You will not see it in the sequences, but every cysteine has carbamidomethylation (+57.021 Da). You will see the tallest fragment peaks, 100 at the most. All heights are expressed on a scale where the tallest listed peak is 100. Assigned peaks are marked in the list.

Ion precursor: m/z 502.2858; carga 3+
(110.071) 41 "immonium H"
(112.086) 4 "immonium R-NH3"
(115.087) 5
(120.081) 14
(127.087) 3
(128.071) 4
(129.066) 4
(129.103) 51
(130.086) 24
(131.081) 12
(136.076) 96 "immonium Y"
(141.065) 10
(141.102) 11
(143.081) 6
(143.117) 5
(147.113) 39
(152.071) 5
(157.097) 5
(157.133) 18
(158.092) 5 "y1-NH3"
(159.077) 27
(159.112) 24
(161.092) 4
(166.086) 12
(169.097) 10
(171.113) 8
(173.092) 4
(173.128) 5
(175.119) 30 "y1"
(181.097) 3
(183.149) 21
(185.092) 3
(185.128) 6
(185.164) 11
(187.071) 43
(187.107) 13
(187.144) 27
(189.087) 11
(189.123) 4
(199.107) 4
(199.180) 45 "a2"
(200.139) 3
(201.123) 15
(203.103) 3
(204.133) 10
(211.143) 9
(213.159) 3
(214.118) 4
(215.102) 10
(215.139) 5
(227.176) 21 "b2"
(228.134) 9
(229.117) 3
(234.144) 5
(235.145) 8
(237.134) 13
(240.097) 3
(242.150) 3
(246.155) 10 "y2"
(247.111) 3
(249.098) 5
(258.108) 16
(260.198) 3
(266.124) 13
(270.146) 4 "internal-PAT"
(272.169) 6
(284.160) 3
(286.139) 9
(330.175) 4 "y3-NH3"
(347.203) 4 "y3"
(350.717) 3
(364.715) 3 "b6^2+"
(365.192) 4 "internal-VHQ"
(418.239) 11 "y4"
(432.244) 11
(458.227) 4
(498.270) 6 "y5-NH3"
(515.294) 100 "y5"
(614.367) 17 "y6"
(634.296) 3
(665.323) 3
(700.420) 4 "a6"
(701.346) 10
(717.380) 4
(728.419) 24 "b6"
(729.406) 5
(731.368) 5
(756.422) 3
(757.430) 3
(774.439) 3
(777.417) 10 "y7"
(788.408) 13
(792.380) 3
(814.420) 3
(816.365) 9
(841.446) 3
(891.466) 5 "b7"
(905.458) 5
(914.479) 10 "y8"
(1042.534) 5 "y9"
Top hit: LLVHQHYVPATAR (0.99)
Calculated mass: 1503.8310 Da | Matched intensity: 39% | Order taken from the database: V3-H4

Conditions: Source organism: Taeniopygia guttata. Experimental condition: run type: fraction series; extract: RIPA buffer protein extract, SDS-PAGE in-gel tryptic digest. Cleavage enzyme: trypsin. The instrument in this experiment was Q Exactive; ions were fragmented by HCD.